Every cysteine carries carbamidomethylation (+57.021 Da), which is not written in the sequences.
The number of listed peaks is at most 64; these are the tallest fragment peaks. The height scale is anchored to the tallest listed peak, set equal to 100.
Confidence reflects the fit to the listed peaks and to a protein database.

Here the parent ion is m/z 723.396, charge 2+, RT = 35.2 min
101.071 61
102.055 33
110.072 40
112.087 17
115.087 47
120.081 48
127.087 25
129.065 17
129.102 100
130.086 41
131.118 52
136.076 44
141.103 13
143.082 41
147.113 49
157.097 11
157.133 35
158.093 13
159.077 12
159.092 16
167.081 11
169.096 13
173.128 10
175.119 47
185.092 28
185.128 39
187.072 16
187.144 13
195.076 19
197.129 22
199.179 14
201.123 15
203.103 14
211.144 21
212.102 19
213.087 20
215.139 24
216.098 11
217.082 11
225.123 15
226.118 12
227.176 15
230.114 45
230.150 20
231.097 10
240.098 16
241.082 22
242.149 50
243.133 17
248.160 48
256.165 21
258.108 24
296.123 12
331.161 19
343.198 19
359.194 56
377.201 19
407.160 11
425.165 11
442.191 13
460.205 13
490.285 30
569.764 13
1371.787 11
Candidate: AALQETTQLIETK (high, 99%)
Molecular formula: C62H108N16O23 | Monoisotopic mass: 1444.7773 Da | Share of listed intensity explained: 38% | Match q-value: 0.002 | Stretches of unproven order: Q4-L9
Fragment annotation: 147.113 (y1 +K), 248.160 (y2 +T), 377.201 (y3 +E), 490.285 (y4 +I), 143.082 (b2 +AA), 256.165 (b3 +L), 129.102 (y1-H2O), 130.086 (y1-NH3), 230.150 (y2-H2O), 359.194 (y3-H2O), 115.087 (a2), 331.161 (internal-TTQ), 343.198 (internal-TQL), 460.205 (internal-QETT), 101.071 (immonium Q), 102.055 (immonium E)

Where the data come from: The proteins were cleaved with trypsin. Peptide fragmentation: HCD.